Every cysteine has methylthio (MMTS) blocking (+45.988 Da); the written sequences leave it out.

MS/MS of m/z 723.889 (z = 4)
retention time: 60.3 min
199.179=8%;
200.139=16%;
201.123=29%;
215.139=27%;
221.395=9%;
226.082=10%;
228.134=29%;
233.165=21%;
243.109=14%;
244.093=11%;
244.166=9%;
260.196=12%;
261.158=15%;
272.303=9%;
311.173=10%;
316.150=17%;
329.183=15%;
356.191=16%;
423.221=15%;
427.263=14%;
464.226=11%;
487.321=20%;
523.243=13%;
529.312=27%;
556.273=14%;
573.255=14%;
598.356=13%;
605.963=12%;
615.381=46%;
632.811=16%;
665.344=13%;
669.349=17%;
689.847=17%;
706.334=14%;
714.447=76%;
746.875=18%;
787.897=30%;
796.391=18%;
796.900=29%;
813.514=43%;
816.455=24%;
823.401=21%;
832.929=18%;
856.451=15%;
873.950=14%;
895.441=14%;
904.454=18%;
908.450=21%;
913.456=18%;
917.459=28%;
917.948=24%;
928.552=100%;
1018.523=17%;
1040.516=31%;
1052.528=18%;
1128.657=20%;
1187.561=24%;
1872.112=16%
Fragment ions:
m/z 200.139: IN-CO internal
m/z 201.123: SI internal
m/z 215.139: b2
m/z 226.082: NE-H2O internal
m/z 228.134: IN internal
m/z 243.109: QN internal
m/z 244.093: NE internal
m/z 244.166: y4++
m/z 260.196: y2
m/z 311.173: b3-H2O
m/z 316.150: SID internal
m/z 329.183: b3
m/z 356.191: QNI internal
m/z 487.321: y4
m/z 573.255: b5
m/z 598.356: y5-NH3
m/z 615.381: y5
m/z 632.811: b11++
m/z 714.447: y6
m/z 787.897: b15-H2O++
m/z 796.900: b15++
m/z 813.514: y7
m/z 823.401: b16-H2O++
m/z 873.950: b17-H2O++
m/z 917.459: b18-H2O++
m/z 917.948: b18-NH3++
m/z 928.552: y8
m/z 1040.516: b20++
m/z 1052.528: b9
m/z 1128.657: y10
Top candidate: TINEDKIHTPDLGGTATSIDVVQNIIK
Conf.: very high
Modifications: none
Chemical formula: C125H210N34O44
Intensity explained: 63%
Precursor neutral mass: 2891.527 Da
Order not fixed by the main ion series: T1-I2, E4-D5, K6-T9, P10-D11, L12-T15, A16-T17, S18-I19, N24-I25, I26-K27

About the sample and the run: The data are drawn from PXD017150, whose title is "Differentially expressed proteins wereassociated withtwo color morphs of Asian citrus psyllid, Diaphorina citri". The sample was prepared from Diaphorina citri. Proteins were digested with trypsin. Instrument | Q Exactive.